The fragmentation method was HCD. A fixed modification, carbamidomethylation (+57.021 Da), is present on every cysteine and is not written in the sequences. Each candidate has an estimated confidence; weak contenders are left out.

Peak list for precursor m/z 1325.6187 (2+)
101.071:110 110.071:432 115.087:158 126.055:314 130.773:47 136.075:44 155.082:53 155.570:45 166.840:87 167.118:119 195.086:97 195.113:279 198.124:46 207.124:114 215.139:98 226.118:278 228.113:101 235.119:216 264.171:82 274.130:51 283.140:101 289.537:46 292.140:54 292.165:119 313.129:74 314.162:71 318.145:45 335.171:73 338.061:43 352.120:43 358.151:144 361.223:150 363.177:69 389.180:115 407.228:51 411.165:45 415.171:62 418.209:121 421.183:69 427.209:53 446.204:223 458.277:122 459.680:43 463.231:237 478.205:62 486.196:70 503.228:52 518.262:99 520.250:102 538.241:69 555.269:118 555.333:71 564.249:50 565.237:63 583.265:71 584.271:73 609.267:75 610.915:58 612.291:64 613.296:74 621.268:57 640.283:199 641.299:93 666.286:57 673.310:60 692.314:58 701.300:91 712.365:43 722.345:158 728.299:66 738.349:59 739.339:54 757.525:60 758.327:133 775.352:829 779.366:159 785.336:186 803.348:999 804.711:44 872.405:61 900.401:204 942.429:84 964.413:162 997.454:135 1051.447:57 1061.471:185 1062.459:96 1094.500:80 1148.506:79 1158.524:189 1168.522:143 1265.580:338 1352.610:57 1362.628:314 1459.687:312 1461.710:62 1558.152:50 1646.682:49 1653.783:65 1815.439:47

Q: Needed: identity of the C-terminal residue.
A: Valine, i.e. V.

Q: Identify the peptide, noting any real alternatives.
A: YGPQYGHPPPPPPPPEYGPHADSPV (99%)

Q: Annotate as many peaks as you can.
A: 101.071 is immonium Q, 110.071 is immonium H, 136.075 is immonium Y, 215.139 is y2+, 283.140 is internal GPQ, 292.140 is internal GHP, 292.165 is internal PPP, 318.145 is b3+, 358.151 is internal YGH, 363.177 is internal GPHA, 389.180 is internal PQY, 411.165 is internal HADS, 418.209 is a4+, 421.183 is internal PHAD, 446.204 is b4+, 518.262 is internal PPPPE, 583.265 is internal PQYGH, 584.271 is internal PPPEY, 609.267 is b5+, 666.286 is b6+, 722.345 is y7+, 775.352 is a7+, 779.366 is y8+, 785.336 is b7-H2O+, 803.348 is b7+, 872.405 is a8+, 900.401 is b8+, 942.429 is y9+, 997.454 is b9+, 1094.500 is b10+, 1168.522 is y11+, 1265.580 is y12+, 1362.628 is y13+, 1459.687 is y14+, 1653.783 is y16+

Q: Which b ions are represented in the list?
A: b3, b4, b5, b6, b7, b8, b9 and b10.

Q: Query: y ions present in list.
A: y2, y7, y8, y9, y11, y12, y13, y14 and y16.